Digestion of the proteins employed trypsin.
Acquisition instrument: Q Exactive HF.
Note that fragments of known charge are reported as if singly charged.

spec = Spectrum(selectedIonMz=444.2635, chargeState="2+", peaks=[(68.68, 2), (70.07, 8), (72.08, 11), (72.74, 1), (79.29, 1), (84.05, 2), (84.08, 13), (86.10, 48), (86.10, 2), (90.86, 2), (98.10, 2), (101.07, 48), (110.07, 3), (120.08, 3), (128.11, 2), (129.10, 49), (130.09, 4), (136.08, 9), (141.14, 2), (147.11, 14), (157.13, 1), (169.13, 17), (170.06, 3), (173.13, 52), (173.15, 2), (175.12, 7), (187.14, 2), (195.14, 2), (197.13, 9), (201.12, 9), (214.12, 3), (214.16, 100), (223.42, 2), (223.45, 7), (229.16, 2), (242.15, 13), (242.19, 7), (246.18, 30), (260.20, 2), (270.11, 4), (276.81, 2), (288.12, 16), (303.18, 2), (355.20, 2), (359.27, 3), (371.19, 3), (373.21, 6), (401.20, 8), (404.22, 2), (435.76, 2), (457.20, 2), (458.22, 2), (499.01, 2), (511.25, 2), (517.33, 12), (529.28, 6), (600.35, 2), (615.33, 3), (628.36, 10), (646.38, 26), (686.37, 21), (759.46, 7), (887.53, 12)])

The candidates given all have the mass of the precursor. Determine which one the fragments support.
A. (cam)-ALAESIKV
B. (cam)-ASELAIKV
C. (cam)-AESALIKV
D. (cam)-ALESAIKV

Candidate D. b and y ions matched in the spectrum: 5 for A, 4 for B, 3 for C and 7 for D.

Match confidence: very likely, 90%
Peak assignments:
ion	m/z
a2	214.16
a1	101.07
imm L/I	86.10
y2	246.18
y6	646.38
int ESA	288.12
imm K-NH3	84.08
b2	242.15
y5	517.33
imm V	72.08
int LESA	401.20
y7	759.46
int IK	242.19
int ESA-H2O	270.11
b3	371.19
y3	359.27
imm E-H2O	84.05
b5-H2O	511.25
y2-NH3	229.16